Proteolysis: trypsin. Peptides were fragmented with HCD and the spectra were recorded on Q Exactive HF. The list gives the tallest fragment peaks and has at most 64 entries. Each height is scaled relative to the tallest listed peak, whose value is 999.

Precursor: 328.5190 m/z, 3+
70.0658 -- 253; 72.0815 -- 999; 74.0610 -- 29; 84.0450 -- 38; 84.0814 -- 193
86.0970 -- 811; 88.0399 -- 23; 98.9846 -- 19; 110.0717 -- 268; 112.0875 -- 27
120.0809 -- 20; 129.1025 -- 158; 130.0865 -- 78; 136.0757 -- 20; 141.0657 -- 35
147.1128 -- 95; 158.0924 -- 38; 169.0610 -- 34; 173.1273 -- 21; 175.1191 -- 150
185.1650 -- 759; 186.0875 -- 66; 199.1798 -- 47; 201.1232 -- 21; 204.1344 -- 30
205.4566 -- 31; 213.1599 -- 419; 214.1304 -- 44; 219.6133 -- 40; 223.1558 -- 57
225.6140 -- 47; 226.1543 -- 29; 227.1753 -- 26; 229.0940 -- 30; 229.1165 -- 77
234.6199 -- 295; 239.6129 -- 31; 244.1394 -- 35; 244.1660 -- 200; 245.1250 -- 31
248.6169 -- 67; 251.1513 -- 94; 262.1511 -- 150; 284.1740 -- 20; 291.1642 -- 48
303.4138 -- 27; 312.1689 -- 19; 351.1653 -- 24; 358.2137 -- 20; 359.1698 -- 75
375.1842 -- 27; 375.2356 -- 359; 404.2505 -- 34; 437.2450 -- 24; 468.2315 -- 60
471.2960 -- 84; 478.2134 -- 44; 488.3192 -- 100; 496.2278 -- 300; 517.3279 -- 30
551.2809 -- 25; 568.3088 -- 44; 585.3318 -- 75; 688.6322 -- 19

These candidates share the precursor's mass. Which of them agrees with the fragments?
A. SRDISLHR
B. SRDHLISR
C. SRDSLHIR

Best fit: B
b and y ions matched to peaks: 3 for A, 8 for B and 3 for C.

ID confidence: 0.99
Matched peaks: 86.10 -> imm. L/I; 88.04 -> imm. D; 110.07 -> imm. H; 112.09 -> imm. R-NH3; 158.09 -> y1-NH3; 175.12 -> y1; 239.61 -> b4-H2O++; 244.14 -> b2; 245.13 -> y2-NH3; 248.62 -> b4++; 262.15 -> y2; 359.17 -> b3; 375.24 -> y3; 468.23 -> a4; 471.30 -> y4-NH3; 478.21 -> b4-H2O; 488.32 -> y4; 496.23 -> b4